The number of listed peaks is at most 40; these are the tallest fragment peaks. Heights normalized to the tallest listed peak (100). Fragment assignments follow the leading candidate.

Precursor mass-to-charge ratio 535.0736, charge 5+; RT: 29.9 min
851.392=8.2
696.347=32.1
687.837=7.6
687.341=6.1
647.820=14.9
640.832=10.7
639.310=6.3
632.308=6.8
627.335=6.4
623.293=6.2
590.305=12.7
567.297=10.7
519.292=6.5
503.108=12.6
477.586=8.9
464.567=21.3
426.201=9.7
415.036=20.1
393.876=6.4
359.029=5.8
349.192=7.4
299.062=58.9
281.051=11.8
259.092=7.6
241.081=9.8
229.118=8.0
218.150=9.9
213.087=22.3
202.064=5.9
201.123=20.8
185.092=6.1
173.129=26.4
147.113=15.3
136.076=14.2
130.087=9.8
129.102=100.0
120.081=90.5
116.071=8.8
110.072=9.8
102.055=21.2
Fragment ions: y1 at 147.113, y2 at 218.150, y3 at 349.192, y7 at 851.392, y7++ at 426.201, y10++ at 590.305, y10+++ at 393.876, y11++ at 647.820, y12++ at 696.347, y12+++ at 464.567, b4 at 519.292, b9++ at 567.297, b10++ at 640.832, y1-H2O at 129.102, y1-NH3 at 130.087, y2-NH3 at 201.123, y11-NH3++ at 639.310, y12-H2O++ at 687.341, y12-NH3++ at 687.837, internal-PD-CO at 185.092, internal-PD at 213.087, internal-VE at 229.118, internal-EE-H2O at 241.081, internal-EE at 259.092, E immonium at 102.055, H immonium at 110.072, F immonium at 120.081, Y immonium at 136.076
Top hit: KLNYKVEEEFPDLSKHNNHMAK (90%)
Mods: none; Molecular formula: C118H183N33O36S; Precursor mass error: +3.4 ppm; Cleavages seen: 9 of 21; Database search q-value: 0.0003; Protein: creatine kinase (C7ASM1); Residues: 11-32; Measured neutral mass: 2670.332 Da

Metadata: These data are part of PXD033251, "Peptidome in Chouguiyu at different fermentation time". Source species: Siniperca chuatsi. Experimental condition: material: fermented fish (Chouguiyu); treatment: spontaneous fermentation; time: 8 days fermentation; extract: peptide extract (0.01 M HCl, ethanol deproteinised). The peptides were analyzed without enzymatic digestion. Mass spectrometer Q Exactive HF, fragmentation HCD.